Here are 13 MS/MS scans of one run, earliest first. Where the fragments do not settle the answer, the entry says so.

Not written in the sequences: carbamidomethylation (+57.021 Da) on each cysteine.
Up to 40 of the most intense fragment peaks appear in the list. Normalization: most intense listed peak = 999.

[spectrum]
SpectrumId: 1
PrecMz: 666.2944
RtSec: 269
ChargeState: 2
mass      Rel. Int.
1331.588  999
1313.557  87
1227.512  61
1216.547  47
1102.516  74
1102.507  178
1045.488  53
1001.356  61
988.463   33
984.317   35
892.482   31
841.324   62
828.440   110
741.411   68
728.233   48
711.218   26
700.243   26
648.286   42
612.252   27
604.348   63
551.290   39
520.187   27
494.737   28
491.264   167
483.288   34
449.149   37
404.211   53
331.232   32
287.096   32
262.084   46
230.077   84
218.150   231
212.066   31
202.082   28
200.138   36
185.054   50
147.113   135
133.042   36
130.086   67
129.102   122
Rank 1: DNGGCSHICIAK [99%]
Modified residues: only the fixed ones
Chemical formula: C52H86N18O19S2
Calculated monoisotopic mass: 1330.5758 Da
Cleavages seen: 11 of 11
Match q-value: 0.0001
Explained peaks:
y1-H2O: 129.102
y1-NH3: 130.086
Imm-C(cam): 133.042
y1: 147.113
y2-H2O: 200.138
a2: 202.082
b2-H2O: 212.066
y2: 218.150
b2: 230.077
b3: 287.096
y3: 331.232
y4: 491.264
y8++: 494.737
y5: 604.348
a7: 700.243
b7-NH3: 711.218
b7: 728.233
y6: 741.411
y7: 828.440
b8: 841.324
b9-NH3: 984.317
y8: 988.463
b9: 1001.356
y9: 1045.488
y10: 1102.516
y11: 1216.547
precursor: 1331.588

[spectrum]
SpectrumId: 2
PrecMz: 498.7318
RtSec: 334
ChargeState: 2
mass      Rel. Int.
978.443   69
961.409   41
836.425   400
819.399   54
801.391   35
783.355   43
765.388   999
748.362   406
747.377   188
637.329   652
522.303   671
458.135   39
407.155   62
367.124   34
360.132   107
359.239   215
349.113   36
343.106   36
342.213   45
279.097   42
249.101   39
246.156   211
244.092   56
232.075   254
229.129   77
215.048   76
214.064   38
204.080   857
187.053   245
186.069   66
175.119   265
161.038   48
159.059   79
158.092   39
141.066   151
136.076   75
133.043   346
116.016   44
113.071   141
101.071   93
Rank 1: CAQDYLAR [99%]
Modified residues: only the fixed ones
Chemical formula: C41H65N13O14S
Calculated monoisotopic mass: 995.4495 Da
Cleavages seen: 7 of 7
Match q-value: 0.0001
Explained peaks:
Imm-Q: 101.071
a1: 133.043
Imm-Y: 136.076
y1-NH3: 158.092
y1: 175.119
a2: 204.080
b2-H2O: 214.064
y2-NH3: 229.129
b2: 232.075
QD internal: 244.092
y2: 246.156
DY internal: 279.097
y3-NH3: 342.213
b3-NH3: 343.106
y3: 359.239
b3: 360.132
QDY internal: 407.155
b4-NH3: 458.135
y4: 522.303
y5: 637.329
y6-H2O: 747.377
y6-NH3: 748.362
y6: 765.388
y7-NH3: 819.399
y7: 836.425

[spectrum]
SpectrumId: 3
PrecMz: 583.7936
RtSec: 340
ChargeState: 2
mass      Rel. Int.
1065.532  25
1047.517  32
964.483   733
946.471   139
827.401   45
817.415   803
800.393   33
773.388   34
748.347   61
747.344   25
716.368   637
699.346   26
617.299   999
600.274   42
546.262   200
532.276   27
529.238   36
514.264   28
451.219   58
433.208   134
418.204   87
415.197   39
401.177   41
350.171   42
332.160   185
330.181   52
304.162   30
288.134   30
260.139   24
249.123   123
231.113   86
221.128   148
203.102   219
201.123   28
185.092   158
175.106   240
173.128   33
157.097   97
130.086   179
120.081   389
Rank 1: TTFTVAQNER [99%]
Modified residues: none
Chemical formula: C49H79N15O18
Calculated monoisotopic mass: 1165.5728 Da
Cleavages seen: 8 of 9
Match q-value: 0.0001
Explained peaks:
Imm-F: 120.081
TV-CO internal: 173.128
a2: 175.106
b2-H2O: 185.092
TV internal: 201.123
b2: 203.102
TF-CO internal: 221.128
TF-H2O internal: 231.113
TF internal: 249.123
y2: 304.162
b3-H2O: 332.160
b3: 350.171
y3-NH3: 401.177
y3: 418.204
b4-H2O: 433.208
b4: 451.219
y4-NH3: 529.238
b5-H2O: 532.276
y4: 546.262
y5-NH3: 600.274
y5: 617.299
y6-NH3: 699.346
y6: 716.368
y7-NH3: 800.393
y7: 817.415
y8-H2O: 946.471
y8: 964.483
y9-H2O: 1047.517
y9: 1065.532

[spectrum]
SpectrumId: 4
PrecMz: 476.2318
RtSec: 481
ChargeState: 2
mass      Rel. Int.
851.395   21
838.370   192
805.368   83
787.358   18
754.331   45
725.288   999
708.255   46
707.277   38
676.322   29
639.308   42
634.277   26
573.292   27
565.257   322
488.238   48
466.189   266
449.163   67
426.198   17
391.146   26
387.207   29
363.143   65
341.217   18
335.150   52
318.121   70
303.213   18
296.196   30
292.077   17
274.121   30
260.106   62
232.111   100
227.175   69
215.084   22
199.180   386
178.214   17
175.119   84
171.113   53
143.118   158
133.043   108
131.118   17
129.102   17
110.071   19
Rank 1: LLCVMCR [99%]
Modified residues: only the fixed ones
Chemical formula: C38H70N12O10S3
Calculated monoisotopic mass: 950.4500 Da
Cleavages seen: 6 of 6
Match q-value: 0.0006
Explained peaks:
Imm-C(cam): 133.043
y1: 175.119
a2: 199.180
b2: 227.175
CV-CO internal: 232.111
CV internal: 260.106
LC internal: 274.121
MC internal: 292.077
y2-NH3: 318.121
y2: 335.150
y5++: 363.143
b3: 387.207
CVM internal: 391.146
y3-NH3: 449.163
y3: 466.189
y4: 565.257
y5-NH3: 708.255
y5: 725.288
y6: 838.370

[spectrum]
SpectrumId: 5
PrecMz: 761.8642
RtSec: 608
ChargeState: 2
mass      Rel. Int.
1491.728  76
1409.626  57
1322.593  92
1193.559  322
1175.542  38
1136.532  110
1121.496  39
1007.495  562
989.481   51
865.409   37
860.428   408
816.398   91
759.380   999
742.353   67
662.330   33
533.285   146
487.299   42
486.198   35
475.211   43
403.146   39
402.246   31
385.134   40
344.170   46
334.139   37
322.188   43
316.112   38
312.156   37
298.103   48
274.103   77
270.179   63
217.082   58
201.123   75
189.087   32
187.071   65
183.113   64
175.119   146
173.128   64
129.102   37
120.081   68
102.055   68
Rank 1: LSEGEFTPEMQVR [99%]
Modified residues: none
Chemical formula: C65H103N17O23S
Calculated monoisotopic mass: 1521.7133 Da
Cleavages seen: 11 of 12
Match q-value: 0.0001
Explained peaks:
Imm-E: 102.055
Imm-F: 120.081
a2: 173.128
y1: 175.119
b2-H2O: 183.113
EG internal: 187.071
SE-CO internal: 189.087
b2: 201.123
SE internal: 217.082
SEG internal: 274.103
EGE-H2O internal: 298.103
b3-H2O: 312.156
EGE internal: 316.112
GEF internal: 334.139
y3: 402.246
SEGE internal: 403.146
PEMQ internal: 486.198
y4: 533.285
y5: 662.330
y6-NH3: 742.353
y6: 759.380
y7: 860.428
y8-H2O: 989.481
y8: 1007.495
y9: 1136.532
y10-H2O: 1175.542
y10: 1193.559
y11: 1322.593
y12: 1409.626

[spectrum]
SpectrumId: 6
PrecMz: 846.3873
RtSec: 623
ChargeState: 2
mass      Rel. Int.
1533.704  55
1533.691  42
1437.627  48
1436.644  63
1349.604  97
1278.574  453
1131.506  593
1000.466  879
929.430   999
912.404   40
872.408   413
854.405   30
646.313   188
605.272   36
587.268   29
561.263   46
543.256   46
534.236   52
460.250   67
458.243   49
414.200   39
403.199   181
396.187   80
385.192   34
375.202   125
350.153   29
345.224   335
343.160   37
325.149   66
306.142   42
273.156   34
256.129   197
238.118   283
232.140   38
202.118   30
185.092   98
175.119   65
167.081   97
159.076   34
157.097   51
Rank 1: ASPSAFMAGPEGEDLGR [99%]
Modified residues: none
Chemical formula: C71H110N20O26S
Calculated monoisotopic mass: 1690.7621 Da
Cleavages seen: 13 of 16
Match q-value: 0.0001
Explained peaks:
SP-CO internal: 157.097
b2: 159.076
SP-H2O internal: 167.081
y1: 175.119
SP internal: 185.092
y2: 232.140
b3-H2O: 238.118
b3: 256.129
SAF internal: 306.142
b4-H2O: 325.149
b4: 343.160
y3: 345.224
AFM internal: 350.153
b5-H2O: 396.187
PSAF internal: 403.199
b5: 414.200
y4: 460.250
PSAFM internal: 534.236
b6-H2O: 543.256
b6: 561.263
PSAFMA internal: 605.272
y6: 646.313
y8-H2O: 854.405
y8: 872.408
y9-NH3: 912.404
y9: 929.430
y10: 1000.466
y11: 1131.506
y12: 1278.574
y13: 1349.604
y14: 1436.644
y15: 1533.704

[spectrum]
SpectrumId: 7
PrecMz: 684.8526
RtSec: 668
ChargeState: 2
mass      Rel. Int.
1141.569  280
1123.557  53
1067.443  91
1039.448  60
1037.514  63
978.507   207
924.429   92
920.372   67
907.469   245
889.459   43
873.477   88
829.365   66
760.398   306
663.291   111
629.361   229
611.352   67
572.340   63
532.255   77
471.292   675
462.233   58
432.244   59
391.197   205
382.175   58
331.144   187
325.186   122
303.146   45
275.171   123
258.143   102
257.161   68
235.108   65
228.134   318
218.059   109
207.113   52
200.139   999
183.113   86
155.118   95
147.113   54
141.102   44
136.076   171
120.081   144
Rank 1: NIYAFMGTPVQK [99%]
Modified residues: none
Chemical formula: C63H97N15O17S
Calculated monoisotopic mass: 1367.6908 Da
Cleavages seen: 9 of 11
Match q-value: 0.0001
Explained peaks:
Imm-F: 120.081
Imm-Y: 136.076
y1: 147.113
a2: 200.139
YA-CO internal: 207.113
b2: 228.134
YA internal: 235.108
y2-H2O: 257.161
y2-NH3: 258.143
y2: 275.171
PVQ internal: 325.186
YAF internal: 382.175
b3: 391.197
b4: 462.233
y4: 471.292
y5: 572.340
y6-H2O: 611.352
y6: 629.361
y7: 760.398
y8-H2O: 889.459
y8: 907.469
y9: 978.507
y10-H2O: 1123.557
y10: 1141.569
Likely interfering peptide: YRPDMPCFLLSNQNAVK (3+), giving b4 532.255, b5 663.291, y8 873.477, b7 920.372, b8 1067.443

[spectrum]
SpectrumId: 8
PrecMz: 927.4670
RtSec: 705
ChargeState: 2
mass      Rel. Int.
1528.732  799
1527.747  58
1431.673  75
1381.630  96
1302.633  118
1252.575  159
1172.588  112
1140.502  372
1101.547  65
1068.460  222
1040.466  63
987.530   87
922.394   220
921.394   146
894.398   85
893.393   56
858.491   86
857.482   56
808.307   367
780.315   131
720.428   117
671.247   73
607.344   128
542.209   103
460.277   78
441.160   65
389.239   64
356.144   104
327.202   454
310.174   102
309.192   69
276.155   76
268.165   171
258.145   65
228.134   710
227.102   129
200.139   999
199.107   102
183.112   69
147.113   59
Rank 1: NLVPEEADEHLFALEK [99%]
Modified residues: none
Chemical formula: C83H128N20O28
Calculated monoisotopic mass: 1852.9207 Da
Cleavages seen: 11 of 15
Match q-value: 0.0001
Explained peaks:
y1: 147.113
PE-CO internal: 199.107
a2: 200.139
PE internal: 227.102
b2: 228.134
y2-H2O: 258.145
y2: 276.155
b3-H2O: 309.192
b3-NH3: 310.174
b3: 327.202
PEE internal: 356.144
y3: 389.239
y4: 460.277
PEEAD internal: 542.209
y5: 607.344
PEEADE internal: 671.247
y6: 720.428
y7: 857.482
y9: 1101.547
y10: 1172.588
y13: 1527.747

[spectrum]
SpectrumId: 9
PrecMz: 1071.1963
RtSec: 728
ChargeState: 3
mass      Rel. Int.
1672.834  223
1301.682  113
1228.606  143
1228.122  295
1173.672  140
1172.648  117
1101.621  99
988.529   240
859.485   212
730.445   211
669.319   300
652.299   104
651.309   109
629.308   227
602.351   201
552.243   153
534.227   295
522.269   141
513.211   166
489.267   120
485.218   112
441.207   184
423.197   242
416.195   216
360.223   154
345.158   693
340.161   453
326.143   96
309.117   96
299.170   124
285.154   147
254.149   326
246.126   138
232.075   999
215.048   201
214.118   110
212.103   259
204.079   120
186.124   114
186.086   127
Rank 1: ACIANVEPNQTVEINEQEALEEKLENVK [99%]
Modified residues: only the fixed ones
Chemical formula: C135H223N37O51S
Calculated monoisotopic mass: 3210.5714 Da
Cleavages seen: 14 of 27
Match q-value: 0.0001
Explained peaks:
AN internal: 186.086
NV-CO internal: 186.124
a2: 204.079
PN internal: 212.103
NV internal: 214.118
b2: 232.075
ANV internal: 285.154
IAN internal: 299.170
PNQ internal: 340.161
b3: 345.158
y3: 360.223
b4: 416.195
PNQT internal: 441.207
y4: 489.267
b5-NH3: 513.211
y5: 602.351
b6: 629.308
PNQTVE internal: 669.319
y6: 730.445
y7: 859.485
y8: 988.529
y9: 1101.621
y10: 1172.648
y11: 1301.682
y14: 1672.834

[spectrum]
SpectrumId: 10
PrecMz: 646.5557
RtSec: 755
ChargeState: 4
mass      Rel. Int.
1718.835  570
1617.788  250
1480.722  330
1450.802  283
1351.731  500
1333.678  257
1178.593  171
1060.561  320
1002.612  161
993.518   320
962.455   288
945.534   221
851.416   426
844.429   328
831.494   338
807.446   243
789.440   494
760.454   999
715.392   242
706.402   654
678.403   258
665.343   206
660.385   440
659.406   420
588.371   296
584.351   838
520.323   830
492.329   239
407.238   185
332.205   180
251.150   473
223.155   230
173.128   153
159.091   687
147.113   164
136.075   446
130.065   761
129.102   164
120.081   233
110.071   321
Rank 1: WSFDETVTHFIYQGRPNDTNR [60%]
Explained peaks:
Imm-H: 110.071
Imm-F: 120.081
Imm-Y: 136.075
Imm-W: 159.091
y14-NH3++: 851.416
y11: 1333.678
y12: 1480.722
y13: 1617.788
y14: 1718.835

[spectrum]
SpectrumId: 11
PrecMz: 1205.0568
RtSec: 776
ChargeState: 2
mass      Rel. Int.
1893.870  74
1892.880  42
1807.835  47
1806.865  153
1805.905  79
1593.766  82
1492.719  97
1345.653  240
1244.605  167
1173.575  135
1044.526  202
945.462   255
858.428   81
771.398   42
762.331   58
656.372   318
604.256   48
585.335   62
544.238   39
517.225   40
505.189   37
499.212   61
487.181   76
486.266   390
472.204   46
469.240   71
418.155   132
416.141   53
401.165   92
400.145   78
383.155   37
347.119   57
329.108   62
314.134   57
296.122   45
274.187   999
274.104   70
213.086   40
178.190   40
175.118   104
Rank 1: GSSDAVSPDTFTAEVSSDAVPDVR [99%]
Modified residues: none
Chemical formula: C100H157N27O42
Calculated monoisotopic mass: 2408.0979 Da
Cleavages seen: 18 of 23
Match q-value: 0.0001
Explained peaks:
y1: 175.118
PD internal: 213.086
SDA internal: 274.104
y2: 274.187
PDT-H2O internal: 296.122
PDT internal: 314.134
b4-H2O: 329.108
b4: 347.119
b5-H2O: 400.145
SPDT internal: 401.165
b5: 418.155
y4-NH3: 469.240
y4: 486.266
b6-H2O: 499.212
b6: 517.225
y5: 585.335
b7: 604.256
y6: 656.372
y7: 771.398
y8: 858.428
y9: 945.462
y10: 1044.526
y11: 1173.575
y12: 1244.605
y13: 1345.653
y14: 1492.719
y15: 1593.766
y18: 1892.880
y18 13C: 1893.870

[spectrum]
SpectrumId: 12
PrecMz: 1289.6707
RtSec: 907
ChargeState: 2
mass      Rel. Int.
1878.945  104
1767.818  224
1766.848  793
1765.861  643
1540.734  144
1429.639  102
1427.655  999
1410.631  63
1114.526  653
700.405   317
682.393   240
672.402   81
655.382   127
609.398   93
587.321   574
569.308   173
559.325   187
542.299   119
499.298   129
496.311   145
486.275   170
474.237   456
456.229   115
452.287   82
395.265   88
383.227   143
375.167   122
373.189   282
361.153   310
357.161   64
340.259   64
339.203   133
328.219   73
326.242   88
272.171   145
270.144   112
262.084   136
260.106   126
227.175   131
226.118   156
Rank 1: ILTCVLLPQLPSEPTCQENLPR [90%]
Modified residues: only the fixed ones
Chemical formula: C112H188N30O35S2
Calculated monoisotopic mass: 2577.3295 Da
Cleavages seen: 10 of 21
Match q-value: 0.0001
Explained peaks:
PQ internal: 226.118
b2: 227.175
CV internal: 260.106
TC internal: 262.084
y2: 272.171
VLL internal: 326.242
b3: 328.219
LPQ internal: 339.203
LTC-H2O internal: 357.161
TCV internal: 361.153
CVL internal: 373.189
LTC internal: 375.167
LLPQ internal: 452.287
LTCV internal: 474.237
CVLL internal: 486.275
y4: 499.298
a5: 559.325
b5-H2O: 569.308
b5: 587.321
b6-H2O: 682.393
b6: 700.405
y9: 1114.526
y12-NH3: 1410.631
y12: 1427.655
y13: 1540.734
y15: 1765.861
y16: 1878.945

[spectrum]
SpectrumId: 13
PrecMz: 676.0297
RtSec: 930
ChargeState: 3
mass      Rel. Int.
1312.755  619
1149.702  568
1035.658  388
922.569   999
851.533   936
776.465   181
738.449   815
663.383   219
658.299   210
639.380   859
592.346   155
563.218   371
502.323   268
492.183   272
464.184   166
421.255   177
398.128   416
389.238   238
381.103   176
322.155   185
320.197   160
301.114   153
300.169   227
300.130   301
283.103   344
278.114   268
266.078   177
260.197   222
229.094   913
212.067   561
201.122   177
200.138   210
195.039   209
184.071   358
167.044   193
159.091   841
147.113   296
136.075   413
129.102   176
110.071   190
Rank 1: NNADLWYNLAIVHIELK [99%]
Modified residues: none
Chemical formula: C94H144N24O26
Calculated monoisotopic mass: 2025.0684 Da
Cleavages seen: 13 of 16
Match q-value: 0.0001
Explained peaks:
Imm-H: 110.071
y1-H2O: 129.102
Imm-Y: 136.075
y1: 147.113
Imm-W: 159.091
b2-NH3: 212.067
b2: 229.094
y2: 260.197
YN internal: 278.114
b3-NH3: 283.103
b3: 300.130
LW internal: 300.169
NAD internal: 301.114
y5++: 320.197
y3: 389.238
b4-NH3: 398.128
AIVH internal: 421.255
y4: 502.323
y5: 639.380
y6: 738.449
y7: 851.533
y8: 922.569
y9: 1035.658
y10: 1149.702
y11: 1312.755

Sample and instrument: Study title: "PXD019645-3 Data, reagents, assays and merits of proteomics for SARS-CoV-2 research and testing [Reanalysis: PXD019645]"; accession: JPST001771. Conditions of this sample: material: cells. Proteolysis: trypsin. The instrument used was Orbitrap Fusion Lumos.